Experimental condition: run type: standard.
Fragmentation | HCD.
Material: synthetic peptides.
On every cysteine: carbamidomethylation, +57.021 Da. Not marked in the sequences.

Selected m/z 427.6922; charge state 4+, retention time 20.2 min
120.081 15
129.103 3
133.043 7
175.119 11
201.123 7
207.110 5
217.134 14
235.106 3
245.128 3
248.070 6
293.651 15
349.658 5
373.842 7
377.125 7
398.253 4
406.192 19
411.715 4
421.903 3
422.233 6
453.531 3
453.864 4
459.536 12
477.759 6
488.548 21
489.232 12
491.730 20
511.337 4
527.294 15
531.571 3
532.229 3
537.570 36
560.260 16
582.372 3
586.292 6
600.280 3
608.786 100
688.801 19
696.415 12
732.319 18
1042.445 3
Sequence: PFSCPHCSRAFADR 99%
Mods: only the fixed ones
Molecular formula: C72H106N24O21S2
Share of listed intensity explained: 72%
Cleavages seen: 8 of 13
Measured neutral mass: 1706.740 Da
Stretches of unproven order: S8-D13
Marked peaks: F immonium 120.081 | C(cam) immonium 133.043 | y1 175.119 | a2 217.134 | int(FS) 235.106 | b2 245.128 | int(SC) 248.070 | y9³⁺ 373.842 | y10³⁺ 406.192 | y7²⁺ 411.715 | y11³⁺ 459.536 | y12³⁺ 488.548 | y8²⁺ 491.730 | y13³⁺ 537.570 | y9²⁺ 560.260 | y10²⁺ 608.786 | y11²⁺ 688.801 | y12²⁺ 732.319